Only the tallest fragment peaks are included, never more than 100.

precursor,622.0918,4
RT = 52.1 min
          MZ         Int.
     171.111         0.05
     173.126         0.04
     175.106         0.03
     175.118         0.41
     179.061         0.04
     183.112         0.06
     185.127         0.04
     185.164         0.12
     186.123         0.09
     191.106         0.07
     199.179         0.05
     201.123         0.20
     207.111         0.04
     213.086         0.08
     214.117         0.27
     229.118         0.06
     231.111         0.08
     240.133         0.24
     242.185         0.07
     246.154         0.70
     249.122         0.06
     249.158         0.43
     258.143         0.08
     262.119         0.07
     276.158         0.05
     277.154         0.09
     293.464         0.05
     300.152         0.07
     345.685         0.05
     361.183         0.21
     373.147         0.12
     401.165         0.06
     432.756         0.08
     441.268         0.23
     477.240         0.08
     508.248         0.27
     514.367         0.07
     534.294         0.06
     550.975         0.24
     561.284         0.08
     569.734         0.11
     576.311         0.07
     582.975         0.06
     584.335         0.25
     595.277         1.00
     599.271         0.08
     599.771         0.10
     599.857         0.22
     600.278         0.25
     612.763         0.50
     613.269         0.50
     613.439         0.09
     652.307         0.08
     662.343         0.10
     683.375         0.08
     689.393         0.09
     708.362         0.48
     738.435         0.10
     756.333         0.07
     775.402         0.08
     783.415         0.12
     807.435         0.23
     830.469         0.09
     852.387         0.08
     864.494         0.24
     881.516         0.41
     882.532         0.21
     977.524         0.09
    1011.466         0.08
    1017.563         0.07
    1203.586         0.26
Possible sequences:
#1 YLEKQFSDLKQKGIVISFDAR (0.99)
Molecular formula: C114H181N29O33 | Theoretical neutral mass: 2484.3377 Da | Share of listed intensity explained: 39% | Source protein: Phosphopentomutase (PGM2, Q96G03) | Species: Homo sapiens | Observed mass: 2484.338 Da
Labelled peaks:
175.12 y1
246.15 y2
249.16 a2
277.15 b2
345.69 y6-H2O++
361.18 y3
508.25 y4
534.29 b4
595.28 y5
662.34 b5
708.36 y6
783.42 b13++
807.44 y7
830.47 y15-NH3++
977.52 y9
1011.47 b8

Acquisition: The sample was sourced from Homo sapiens. Sample details: material: urine; method: MStern blot, Q Exactive, 75 min gradient, DDA. Proteins were subjected to digestion with trypsin. Fragmentation technique: HCD.